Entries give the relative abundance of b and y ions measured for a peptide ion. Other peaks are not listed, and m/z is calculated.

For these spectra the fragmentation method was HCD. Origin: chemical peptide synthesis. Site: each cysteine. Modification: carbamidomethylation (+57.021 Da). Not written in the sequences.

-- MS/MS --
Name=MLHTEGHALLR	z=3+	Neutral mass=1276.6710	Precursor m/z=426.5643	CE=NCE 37
175.119  639 y1
288.203  278 y2
305.195  194 y5 2+
333.706  111 y6 2+
382.191  111 b3
398.227  56 y7 2+
401.287  444 y3
448.751  56 y8 2+
472.324  1000 y4
517.281  28 y9 2+
609.383  111 y5
666.405  444 y6
669.302  28 b6
795.447  306 y7
896.495  361 y8

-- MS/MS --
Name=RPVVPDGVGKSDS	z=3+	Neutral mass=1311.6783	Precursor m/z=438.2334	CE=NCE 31
106.050  70 y1
221.077  20 y2
254.161  40 b2
296.650  10 y6 2+
308.109  20 y3
353.230  410 b3
361.203  10 b7 2+
431.201  220 y9 2+
436.204  60 y4
452.298  1000 b4
493.225  640 y5
592.294  40 y6
604.325  20 b12 2+
649.315  150 y7
664.378  100 b6
721.399  290 b7
764.342  120 y8
861.395  60 y9

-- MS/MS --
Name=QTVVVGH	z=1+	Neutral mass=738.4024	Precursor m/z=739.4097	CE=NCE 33
156.077  850 y1
213.098  1000 y2
230.114  300 b2
312.167  550 y3
329.182  290 b3
411.235  390 y4
428.250  420 b4

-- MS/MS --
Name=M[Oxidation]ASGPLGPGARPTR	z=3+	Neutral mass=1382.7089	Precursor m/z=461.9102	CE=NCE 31
175.119  50 y1
219.080  210 b2
306.112  30 b3
373.219  40 y3
377.720  80 y7 2+
406.230  330 y8 2+
462.772  100 y9 2+
511.299  310 y10 2+
539.809  600 y11 2+
583.325  1000 y12 2+
618.844  270 y13 2+
754.432  10 y7
811.453  10 y8

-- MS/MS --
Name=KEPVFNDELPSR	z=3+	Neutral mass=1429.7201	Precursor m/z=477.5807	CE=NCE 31
175.119  100 y1
180.106  130 y3 2+
236.648  20 y4 2+
258.145  80 b2
262.151  60 y2
359.204  1000 y3
415.706  20 b7 2+
454.266  240 b4
472.288  340 y4
601.330  250 y5
715.377  30 b6
716.357  130 y6
830.400  140 y7
959.447  110 b8

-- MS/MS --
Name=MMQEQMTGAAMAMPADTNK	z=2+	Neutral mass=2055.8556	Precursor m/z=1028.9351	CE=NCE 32
147.113  20 y1
261.156  60 y2
263.088  70 b2
362.203  110 y3
391.147  120 b3
477.230  100 y4
520.189  90 b4
548.267  30 y5
645.320  1000 y6
648.248  80 b5
776.361  240 y7
779.288  40 b6
847.398  170 y8
880.336  20 b7
978.438  130 y9
1049.475  150 y10
1079.432  20 b10
1120.513  60 y11
1177.534  180 y12
1210.472  10 b11
1278.582  170 y13
1281.509  20 b12
1409.622  100 y14
1537.681  30 y15
1666.723  30 y16

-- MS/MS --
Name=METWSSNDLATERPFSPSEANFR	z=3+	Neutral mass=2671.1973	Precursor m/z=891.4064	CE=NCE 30
175.119  40 y1
261.090  290 b2
362.138  190 b3
507.267  60 y4
654.328  80 y11 2+
718.849  40 y12 2+
769.373  130 y13 2+
804.892  180 y14 2+
820.395  50 y7
861.434  330 y15 2+
907.427  30 y8
918.947  120 y16 2+
975.969  160 y17 2+
1019.485  450 y18 2+
1054.495  100 y9
1063.001  1000 y19 2+
1151.548  90 y10
1156.041  290 y20 2+
1206.564  270 y21 2+
1271.086  40 y22 2+

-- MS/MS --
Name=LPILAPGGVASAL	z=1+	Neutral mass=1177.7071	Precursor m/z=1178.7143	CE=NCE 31
211.144  230 b2
290.171  10 y3
324.228  430 b3
361.208  20 y4
437.312  210 b4
508.349  320 b5
517.298  10 y6
574.320  10 y7
605.402  20 b6
662.424  20 b7
671.372  1000 y8
719.445  40 b8
742.409  150 y9
818.513  70 b9
855.493  20 y10
889.551  40 b10
976.583  20 b11
1047.620  20 b12
1065.630  10 y12

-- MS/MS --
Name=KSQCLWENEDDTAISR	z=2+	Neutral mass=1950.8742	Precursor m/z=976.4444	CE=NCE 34
175.119  170 y1
216.134  60 b2
262.151  190 y2
344.193  90 b3
375.235  80 y3
446.272  90 y4
504.223  60 b4
547.320  700 y5
588.261  20 b9 2+
617.308  130 b5
662.347  420 y6
668.294  10 y11 2+
777.374  180 y7
803.387  90 b6
906.416  160 y8
932.429  80 b7
1020.459  590 y9
1046.472  20 b8
1149.502  740 y10
1175.515  30 b9
1290.542  40 b10
1335.581  1000 y11
1405.569  50 b11
1448.665  350 y12
1577.654  20 b13
1608.696  270 y13
1736.754  40 y14
1823.786  170 y15

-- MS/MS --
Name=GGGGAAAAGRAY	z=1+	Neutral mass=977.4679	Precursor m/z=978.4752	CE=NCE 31
229.093  30 b4
253.118  30 y2
300.130  200 b5
371.167  540 b6
409.219  80 y3
442.204  730 b7
466.241  130 y4
513.242  400 b8
537.278  150 y5
570.263  130 b9
608.315  160 y6
679.352  130 y7
726.364  1000 b10
750.389  70 y8
797.401  430 b11
807.411  90 y9
864.432  80 y10
921.454  30 y11

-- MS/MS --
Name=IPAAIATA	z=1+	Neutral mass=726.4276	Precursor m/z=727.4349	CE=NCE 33
191.103  40 y2
211.144  210 b2
262.140  30 y3
282.181  190 b3
353.218  1000 b4
466.302  190 b5
537.340  150 b6
638.387  30 b7

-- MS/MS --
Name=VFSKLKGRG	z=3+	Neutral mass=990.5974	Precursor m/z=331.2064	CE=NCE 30
232.140  40 y2
265.674  30 y5 2+
289.162  360 y3
329.722  280 y6 2+
373.238  850 y7 2+
417.257  600 y4
446.772  660 y8 2+
530.341  1000 y5
658.436  260 y6
745.468  150 y7